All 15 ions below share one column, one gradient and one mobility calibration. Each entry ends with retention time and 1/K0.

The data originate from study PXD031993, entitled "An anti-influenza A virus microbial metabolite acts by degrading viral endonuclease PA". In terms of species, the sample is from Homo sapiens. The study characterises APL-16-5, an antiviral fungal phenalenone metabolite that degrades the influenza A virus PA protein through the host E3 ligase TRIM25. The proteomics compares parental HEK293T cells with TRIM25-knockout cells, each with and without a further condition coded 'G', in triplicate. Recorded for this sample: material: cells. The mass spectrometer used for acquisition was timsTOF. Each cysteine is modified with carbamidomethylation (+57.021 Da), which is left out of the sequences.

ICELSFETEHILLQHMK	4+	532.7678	59.9	0.818
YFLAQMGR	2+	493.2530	40.2	0.837
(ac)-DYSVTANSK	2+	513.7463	31.5	0.834
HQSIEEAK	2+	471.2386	6.7	0.847
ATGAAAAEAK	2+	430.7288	6.8	0.792
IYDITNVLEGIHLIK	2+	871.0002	82.7	1.191
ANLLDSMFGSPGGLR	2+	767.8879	74.9	1.034
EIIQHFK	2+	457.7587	15.1	0.830
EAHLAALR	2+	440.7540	9.3	0.784
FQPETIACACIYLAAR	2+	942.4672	65.6	1.157
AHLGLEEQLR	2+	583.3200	25.4	0.929
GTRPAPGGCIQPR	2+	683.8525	9.2	0.985
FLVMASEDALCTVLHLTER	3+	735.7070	84.8	0.976
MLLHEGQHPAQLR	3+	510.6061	16.1	0.820
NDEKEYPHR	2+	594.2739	6.7	0.892